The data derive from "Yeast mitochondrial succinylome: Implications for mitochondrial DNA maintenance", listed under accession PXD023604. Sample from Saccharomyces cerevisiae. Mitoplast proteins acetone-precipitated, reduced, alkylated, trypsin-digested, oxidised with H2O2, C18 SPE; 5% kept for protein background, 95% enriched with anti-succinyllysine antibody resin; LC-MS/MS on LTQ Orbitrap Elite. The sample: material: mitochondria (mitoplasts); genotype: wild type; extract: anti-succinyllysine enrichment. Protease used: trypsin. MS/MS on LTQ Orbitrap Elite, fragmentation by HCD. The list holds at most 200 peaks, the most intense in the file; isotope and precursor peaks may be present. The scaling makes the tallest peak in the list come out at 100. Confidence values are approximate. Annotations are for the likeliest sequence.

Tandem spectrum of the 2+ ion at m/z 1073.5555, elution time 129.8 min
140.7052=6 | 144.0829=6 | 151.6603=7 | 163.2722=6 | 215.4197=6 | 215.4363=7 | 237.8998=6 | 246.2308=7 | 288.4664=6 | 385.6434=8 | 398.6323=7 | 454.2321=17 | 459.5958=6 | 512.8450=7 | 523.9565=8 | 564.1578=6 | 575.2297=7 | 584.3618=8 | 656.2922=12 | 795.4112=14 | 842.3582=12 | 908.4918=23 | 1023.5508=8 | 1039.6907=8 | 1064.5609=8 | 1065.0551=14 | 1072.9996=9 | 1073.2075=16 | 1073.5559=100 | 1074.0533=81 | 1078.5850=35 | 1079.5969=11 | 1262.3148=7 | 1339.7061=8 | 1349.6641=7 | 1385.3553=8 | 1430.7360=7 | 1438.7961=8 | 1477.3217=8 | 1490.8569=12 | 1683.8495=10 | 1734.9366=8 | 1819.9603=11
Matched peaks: 454.2321 -> y4 | 656.2922 -> b5 | 795.4112 -> y7 | 842.3582 -> b7 | 908.4918 -> y8 | 1064.5609 -> precursor-H2O++ | 1065.0551 -> precursor-NH3++ | 1073.5559 -> precursor++ | 1074.0533 -> precursor++ M+1 | 1078.5850 -> y10 | 1079.5969 -> y10 M+1
Candidates, best first:
* SPK[+100.0160]DQGELIGILNNLGYSK	highly likely
PTMs: succinylation on K3
Formula: C94H152N24O33
Precursor error: +0.5 ppm
Explained intensity: 57%
From protein: NADH-cytochrome b5 reductase 2 (MCR1, P36060)
Residues: 278-296
Neutral mass: 2145.096 Da
Order not fixed by the main ion series: S1-Q5, G6-E7, G10-I11, N13-L15, G16-K19